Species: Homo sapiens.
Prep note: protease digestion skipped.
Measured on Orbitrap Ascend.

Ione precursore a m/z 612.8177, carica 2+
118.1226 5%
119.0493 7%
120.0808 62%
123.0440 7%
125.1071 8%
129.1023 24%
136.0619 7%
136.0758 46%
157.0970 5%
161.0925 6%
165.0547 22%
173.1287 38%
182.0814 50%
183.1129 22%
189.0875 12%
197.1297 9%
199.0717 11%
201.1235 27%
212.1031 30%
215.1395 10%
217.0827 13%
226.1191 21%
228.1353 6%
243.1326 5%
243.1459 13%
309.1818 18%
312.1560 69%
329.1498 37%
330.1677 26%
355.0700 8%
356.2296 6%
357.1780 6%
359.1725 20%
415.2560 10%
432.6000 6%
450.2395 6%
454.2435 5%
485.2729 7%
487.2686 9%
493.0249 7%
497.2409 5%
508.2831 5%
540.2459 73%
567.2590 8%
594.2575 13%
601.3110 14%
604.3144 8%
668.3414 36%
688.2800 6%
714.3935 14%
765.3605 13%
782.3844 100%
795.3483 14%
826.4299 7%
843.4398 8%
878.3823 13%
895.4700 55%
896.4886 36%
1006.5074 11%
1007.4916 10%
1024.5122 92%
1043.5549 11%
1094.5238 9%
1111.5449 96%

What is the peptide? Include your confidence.
1) LSEINKPNFY (near certain, 99%)

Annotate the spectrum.
120.0808 (imm F), 136.0758 (imm Y), 173.1287 (a2), 182.0814 (y1), 183.1129 (b2-H2O), 189.0875 (internal SE-CO), 199.0717 (internal SE-H2O), 201.1235 (b2), 212.1031 (internal PN), 215.1395 (internal EI-CO), 217.0827 (internal SE), 228.1353 (internal IN), 243.1326 (internal EI), 243.1459 (internal NK), 312.1560 (b3-H2O), 329.1498 (y2), 330.1677 (b3), 356.2296 (internal INK), 357.1780 (internal EIN), 359.1725 (internal PNF), 454.2435 (internal NKPN), 485.2729 (internal EINK), 487.2686 (internal KPNF), 540.2459 (y4), 668.3414 (y5), 765.3605 (y6-NH3), 782.3844 (y6), 895.4700 (y7), 896.4886 (b8), 1006.5074 (y8-H2O), 1007.4916 (y8-NH3), 1024.5122 (y8), 1043.5549 (b9), 1094.5238 (y9-NH3), 1111.5449 (y9)

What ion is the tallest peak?
The peak at m/z 782.3844 is assigned to y6, which represents the last 6 residues (NKPNFY), charge 1+.